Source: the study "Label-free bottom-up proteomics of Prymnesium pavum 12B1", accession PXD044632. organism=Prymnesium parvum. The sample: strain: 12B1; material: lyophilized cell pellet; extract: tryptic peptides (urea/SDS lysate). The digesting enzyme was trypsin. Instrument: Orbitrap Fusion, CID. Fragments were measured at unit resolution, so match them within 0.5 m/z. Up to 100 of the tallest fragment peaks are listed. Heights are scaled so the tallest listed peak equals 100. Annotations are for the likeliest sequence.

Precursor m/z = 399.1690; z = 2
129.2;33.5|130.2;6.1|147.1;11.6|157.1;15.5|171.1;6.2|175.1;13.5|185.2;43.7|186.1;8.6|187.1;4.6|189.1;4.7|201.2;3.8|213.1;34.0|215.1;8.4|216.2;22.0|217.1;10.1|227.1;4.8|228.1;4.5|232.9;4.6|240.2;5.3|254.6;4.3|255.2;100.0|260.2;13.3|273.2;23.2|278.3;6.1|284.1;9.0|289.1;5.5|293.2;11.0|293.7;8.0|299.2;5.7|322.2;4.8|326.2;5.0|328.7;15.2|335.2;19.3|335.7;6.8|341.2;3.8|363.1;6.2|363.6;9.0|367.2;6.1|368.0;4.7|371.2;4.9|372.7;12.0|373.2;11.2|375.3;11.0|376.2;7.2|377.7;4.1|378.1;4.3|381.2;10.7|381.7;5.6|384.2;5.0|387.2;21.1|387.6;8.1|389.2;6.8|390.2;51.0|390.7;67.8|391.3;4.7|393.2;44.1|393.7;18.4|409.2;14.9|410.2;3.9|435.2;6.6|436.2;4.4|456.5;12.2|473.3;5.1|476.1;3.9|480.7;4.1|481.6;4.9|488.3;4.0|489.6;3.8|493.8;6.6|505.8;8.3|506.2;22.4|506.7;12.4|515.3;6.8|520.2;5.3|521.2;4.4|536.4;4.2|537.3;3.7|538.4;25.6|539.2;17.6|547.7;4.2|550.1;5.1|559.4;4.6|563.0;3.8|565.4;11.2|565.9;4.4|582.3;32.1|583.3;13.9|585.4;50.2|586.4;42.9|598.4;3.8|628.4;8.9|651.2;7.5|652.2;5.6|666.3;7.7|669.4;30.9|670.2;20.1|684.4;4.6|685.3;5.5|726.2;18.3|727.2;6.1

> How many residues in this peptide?
It has 7 residues.

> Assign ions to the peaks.
147.1 y1 +K, 278.3 y2 +M, 409.2 y3 +M, 538.4 y4 +E, 669.4 y5 +M, 335.2 y5 2+, 726.2 y6 +G, 129.2 b2 +AG, 260.2 b3 +M, 389.2 b4 +E, 371.2 b4-H2O, 390.2 prec-H2O 2+, 410.2 y3 M+1, 727.2 y6 M+1

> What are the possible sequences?
AGMEMMK [very high]

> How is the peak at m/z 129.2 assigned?
The peak at m/z 129.2 belongs to b2, i.e. the first 2 residues (AG), charge 1+.

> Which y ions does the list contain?
y1, y2, y3, y4, y5 and y6.

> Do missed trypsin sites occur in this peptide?
No missed cleavages.

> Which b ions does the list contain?
b2, b3 and b4.